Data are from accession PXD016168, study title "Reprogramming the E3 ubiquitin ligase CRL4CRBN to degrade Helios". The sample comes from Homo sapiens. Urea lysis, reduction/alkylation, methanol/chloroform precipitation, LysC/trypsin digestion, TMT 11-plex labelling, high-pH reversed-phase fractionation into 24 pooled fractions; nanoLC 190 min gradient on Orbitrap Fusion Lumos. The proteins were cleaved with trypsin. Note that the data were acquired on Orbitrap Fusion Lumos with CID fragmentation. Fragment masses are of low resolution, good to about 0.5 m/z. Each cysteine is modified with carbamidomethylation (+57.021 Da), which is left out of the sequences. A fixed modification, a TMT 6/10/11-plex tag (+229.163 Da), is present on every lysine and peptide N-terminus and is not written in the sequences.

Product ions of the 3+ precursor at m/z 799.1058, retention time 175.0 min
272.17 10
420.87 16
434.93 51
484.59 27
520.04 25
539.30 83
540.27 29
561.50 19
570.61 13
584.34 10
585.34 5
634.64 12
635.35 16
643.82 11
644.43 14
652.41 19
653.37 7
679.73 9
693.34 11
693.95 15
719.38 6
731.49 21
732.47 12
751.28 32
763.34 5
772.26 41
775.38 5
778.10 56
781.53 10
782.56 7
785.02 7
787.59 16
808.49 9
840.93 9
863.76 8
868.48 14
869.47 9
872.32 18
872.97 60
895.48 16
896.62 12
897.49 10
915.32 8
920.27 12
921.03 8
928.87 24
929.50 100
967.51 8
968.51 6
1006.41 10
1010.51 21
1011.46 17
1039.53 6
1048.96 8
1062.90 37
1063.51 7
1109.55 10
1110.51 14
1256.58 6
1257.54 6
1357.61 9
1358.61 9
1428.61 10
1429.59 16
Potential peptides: {"LLQFHVATM[Oxidation]VDNELPGLPR": "very strong"}
Modified residues: oxidation on M9
Theoretical neutral mass: 2394.2932 Da
Mass error: +1.0 ppm
Matched intensity: 52%
Bond coverage: 14 of 18
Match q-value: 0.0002
Source protein: DNA-directed RNA polymerase II subunit RPB1 (POLR2A, P24928)
Location: 309-327
Protein's organism: Homo sapiens
Precursor neutral mass: 2394.296 Da
Annotation: 272.17: y2; 539.30: y5; 652.41: y6; 781.53: y7; 895.48: y8; 1010.51: y9; 1109.55: y10; 1256.58: y11; 1357.61: y12; 1428.61: y13; 584.34: b3; 731.49: b4; 868.48: b5; 434.93: b5++; 967.51: b6; 484.59: b6++; 520.04: b7++; 570.61: b8++; 643.82: b9++; 693.34: b10++; 751.28: b11++; 872.32: b13++; 928.87: b14++; 1006.41: b16++; 1062.90: b17++; 763.34: y7-H2O; 540.27: y5 isotope; 585.34: b3 isotope; 653.37: y6 isotope; 732.47: b4 isotope; 869.47: b5 isotope; 1011.46: y9 isotope